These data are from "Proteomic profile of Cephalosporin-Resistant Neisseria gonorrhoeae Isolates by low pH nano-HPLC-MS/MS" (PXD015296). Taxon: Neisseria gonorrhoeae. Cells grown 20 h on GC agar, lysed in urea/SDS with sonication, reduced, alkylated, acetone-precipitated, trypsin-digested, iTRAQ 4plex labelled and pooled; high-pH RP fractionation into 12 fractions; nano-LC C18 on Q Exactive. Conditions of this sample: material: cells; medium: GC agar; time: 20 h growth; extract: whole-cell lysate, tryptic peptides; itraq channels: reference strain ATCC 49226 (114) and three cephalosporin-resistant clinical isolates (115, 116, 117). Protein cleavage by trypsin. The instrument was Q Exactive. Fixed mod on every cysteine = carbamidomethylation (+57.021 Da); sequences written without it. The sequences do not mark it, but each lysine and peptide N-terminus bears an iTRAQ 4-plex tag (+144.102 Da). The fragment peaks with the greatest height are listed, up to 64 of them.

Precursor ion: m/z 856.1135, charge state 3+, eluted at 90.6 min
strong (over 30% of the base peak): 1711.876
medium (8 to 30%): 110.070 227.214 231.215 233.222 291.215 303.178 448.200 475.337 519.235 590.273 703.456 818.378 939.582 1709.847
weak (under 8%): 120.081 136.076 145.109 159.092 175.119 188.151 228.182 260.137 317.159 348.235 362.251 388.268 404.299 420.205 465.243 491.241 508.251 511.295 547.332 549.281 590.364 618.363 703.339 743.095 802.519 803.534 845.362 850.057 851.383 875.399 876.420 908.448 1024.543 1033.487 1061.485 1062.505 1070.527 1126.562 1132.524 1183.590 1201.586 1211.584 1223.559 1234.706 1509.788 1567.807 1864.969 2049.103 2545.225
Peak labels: {"291.215": "y1 +K", "362.251": "y2 +A", "475.337": "y3 +L", "590.364": "y4 +D", "703.456": "y5 +I", "802.519": "y6 +V", "939.582": "y7 +H", "1234.706": "y10 +TGH", "260.137": "b1 +D", "317.159": "b2 +G", "448.200": "b3 +M", "519.235": "b4 +A", "590.273": "b5 +A", "818.378": "b7 +ID", "875.399": "b8 +G", "1061.485": "b9 +W", "1132.524": "b10 +A", "420.205": "a3", "491.241": "a4", "1033.487": "a9", "465.243": "HVID internal", "110.070": "imm(H)", "159.092": "imm(W)", "145.109": "tag ion"}
Peptide matches:
1. DGMAAIDGWATVTGHHVIDLAK (secure, 99%)
Mass error: -2.6 ppm
Share of listed intensity explained: 38%
Cleavages seen: 17 of 21
Source protein: 1-(5-phosphoribosyl)-5-[(5-phosphoribosylamino)methylideneamino] imidazole-4-carboxamide isomerase (hisA, Q5FA22)
Location: 134-155
Measured neutral mass: 2565.319 Da
Order not fixed by the main ion series: I6-D7, T11-V12, T13-H15